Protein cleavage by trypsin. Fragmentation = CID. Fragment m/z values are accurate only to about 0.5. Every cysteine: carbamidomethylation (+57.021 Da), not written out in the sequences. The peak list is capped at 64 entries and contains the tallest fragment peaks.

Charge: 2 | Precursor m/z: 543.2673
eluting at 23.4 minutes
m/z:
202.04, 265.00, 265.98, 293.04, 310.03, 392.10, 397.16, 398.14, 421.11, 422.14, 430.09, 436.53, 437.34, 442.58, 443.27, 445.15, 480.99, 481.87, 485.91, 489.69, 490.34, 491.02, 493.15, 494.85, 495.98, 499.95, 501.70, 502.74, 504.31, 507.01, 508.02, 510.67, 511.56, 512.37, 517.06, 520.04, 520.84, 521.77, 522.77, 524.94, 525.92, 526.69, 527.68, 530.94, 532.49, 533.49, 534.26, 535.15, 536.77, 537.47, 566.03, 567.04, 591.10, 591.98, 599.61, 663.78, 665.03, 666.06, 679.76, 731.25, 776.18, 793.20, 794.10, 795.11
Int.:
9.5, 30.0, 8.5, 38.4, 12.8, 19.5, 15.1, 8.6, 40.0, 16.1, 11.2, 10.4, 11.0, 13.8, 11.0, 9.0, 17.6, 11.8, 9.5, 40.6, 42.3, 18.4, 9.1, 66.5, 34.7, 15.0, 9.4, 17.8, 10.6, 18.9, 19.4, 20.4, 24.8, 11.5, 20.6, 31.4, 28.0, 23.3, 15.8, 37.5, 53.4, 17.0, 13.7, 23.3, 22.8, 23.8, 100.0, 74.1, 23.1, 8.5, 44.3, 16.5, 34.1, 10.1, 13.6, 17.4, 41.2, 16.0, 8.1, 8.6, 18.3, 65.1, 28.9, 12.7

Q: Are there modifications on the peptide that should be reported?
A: No, there is none to report.

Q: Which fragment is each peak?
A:
310.03,y2 +YK
494.85,y4 +GQ
566.03,y5 +A
665.03,y6 +V
793.20,y7 +Q
397.16,y7^2
293.04,b2 +YE
421.11,b3 +Q
520.04,b4 +V
591.10,b5 +A
776.18,b7 +GQ
265.00,a2
534.26,p-H2O^2
422.14,b3 isotope
567.04,y5 isotope
591.98,b5 isotope
666.06,y6 isotope
794.10,y7 isotope

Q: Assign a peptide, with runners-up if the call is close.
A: YEQVAGQYK, 0.99

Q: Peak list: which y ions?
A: y2, y4, y5, y6 and y7.